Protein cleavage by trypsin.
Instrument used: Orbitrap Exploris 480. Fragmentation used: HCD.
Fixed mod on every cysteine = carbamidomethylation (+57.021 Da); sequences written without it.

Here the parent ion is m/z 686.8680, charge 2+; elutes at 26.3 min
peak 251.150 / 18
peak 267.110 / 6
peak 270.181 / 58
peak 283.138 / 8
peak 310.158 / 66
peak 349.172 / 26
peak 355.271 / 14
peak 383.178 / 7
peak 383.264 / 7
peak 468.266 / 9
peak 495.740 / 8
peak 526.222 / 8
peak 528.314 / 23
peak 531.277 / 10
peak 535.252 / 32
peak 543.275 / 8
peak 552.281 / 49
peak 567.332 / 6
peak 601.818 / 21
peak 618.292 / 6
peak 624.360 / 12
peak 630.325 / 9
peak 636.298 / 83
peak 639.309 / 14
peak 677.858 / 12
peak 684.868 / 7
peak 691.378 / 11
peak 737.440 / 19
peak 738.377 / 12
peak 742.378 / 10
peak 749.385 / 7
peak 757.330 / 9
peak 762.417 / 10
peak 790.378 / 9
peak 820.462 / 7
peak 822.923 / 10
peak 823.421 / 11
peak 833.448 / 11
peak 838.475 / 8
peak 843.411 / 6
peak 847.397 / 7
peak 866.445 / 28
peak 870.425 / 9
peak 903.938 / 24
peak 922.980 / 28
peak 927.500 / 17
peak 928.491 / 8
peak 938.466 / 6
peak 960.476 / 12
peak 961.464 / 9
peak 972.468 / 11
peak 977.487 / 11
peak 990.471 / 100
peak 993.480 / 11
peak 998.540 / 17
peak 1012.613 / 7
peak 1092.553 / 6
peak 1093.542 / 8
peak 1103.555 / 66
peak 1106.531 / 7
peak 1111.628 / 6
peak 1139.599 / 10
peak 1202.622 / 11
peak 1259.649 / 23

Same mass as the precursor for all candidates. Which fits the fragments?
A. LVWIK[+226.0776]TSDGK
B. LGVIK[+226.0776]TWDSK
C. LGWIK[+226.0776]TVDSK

Selected: B, LGVIK[+226.0776]TWDSK. Matched b and y ions per candidate: 2 for A, 16 for B and 6 for C.

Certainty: high, 90%
Ion assignments: 349.172 is y3; 535.252 is y4; 636.298 is y5; 990.471 is y6; 495.740 is y6++; 1103.555 is y7; 552.281 is y7++; 1202.622 is y8; 601.818 is y8++; 1259.649 is y9; 630.325 is y9++; 270.181 is b3; 383.264 is b4; 737.440 is b5; 838.475 is b6; 1139.599 is b8; 618.292 is y5-H2O; 972.468 is y6-H2O; 543.275 is y7-H2O++; 355.271 is a4; 677.858 is precursor-H2O++; 468.266 is IK[+226.0776] internal; 567.332 is VIK[+226.0776] internal; 757.330 is K[+226.0776]TWD internal